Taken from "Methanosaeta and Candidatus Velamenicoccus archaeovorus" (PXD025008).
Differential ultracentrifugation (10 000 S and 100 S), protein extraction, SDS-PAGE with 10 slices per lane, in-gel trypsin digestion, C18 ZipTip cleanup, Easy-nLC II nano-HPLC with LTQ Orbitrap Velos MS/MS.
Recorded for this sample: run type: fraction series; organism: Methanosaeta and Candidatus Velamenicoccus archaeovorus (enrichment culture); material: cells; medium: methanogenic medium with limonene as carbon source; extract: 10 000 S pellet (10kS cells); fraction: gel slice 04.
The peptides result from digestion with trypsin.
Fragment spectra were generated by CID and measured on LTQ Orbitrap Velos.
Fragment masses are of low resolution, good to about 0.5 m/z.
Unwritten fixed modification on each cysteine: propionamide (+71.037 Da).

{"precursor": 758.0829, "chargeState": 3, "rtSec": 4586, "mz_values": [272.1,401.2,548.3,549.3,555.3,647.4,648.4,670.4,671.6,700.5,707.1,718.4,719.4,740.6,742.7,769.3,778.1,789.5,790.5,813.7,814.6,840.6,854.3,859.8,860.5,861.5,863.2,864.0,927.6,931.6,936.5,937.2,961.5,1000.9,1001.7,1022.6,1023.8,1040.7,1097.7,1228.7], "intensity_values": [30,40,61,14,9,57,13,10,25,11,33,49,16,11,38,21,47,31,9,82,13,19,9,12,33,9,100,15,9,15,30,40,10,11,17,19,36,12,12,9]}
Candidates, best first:
1. ILQSLDVASLGMLAAAAVFEPR (99%)
Modifications: none; Chemical formula: C102H170N26O30S; Theoretical neutral mass: 2271.2297 Da; Backbone bonds with an ion: 16 of 21; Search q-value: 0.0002; Measured neutral mass: 2271.227 Da; Stretches of unproven order: Q3-L5, V7-A8, P21-R22
Assigned peaks: y2 at 272.1; y3 at 401.2; y4 at 548.3; b5 at 555.3; y5 at 647.4; y5 13C at 648.4; b6 at 670.4; b13(2+) at 671.6; b14(2+) at 707.1; y6 at 718.4; y6 13C at 719.4; b15(2+) at 742.7; b16(2+) at 778.1; y7 at 789.5; y7 13C at 790.5; b17(2+) at 813.7; b8 at 840.6; b18-H2O(2+) at 854.3; y17(2+) at 859.8; y8 at 860.5; y8 13C at 861.5; b18(2+) at 863.2; b9 at 927.6; y9 at 931.6; b19(2+) at 936.5; b20(2+) at 1000.9; b10-H2O at 1022.6; y20(2+) at 1023.8; b10 at 1040.7; b11 at 1097.7; b12 at 1228.7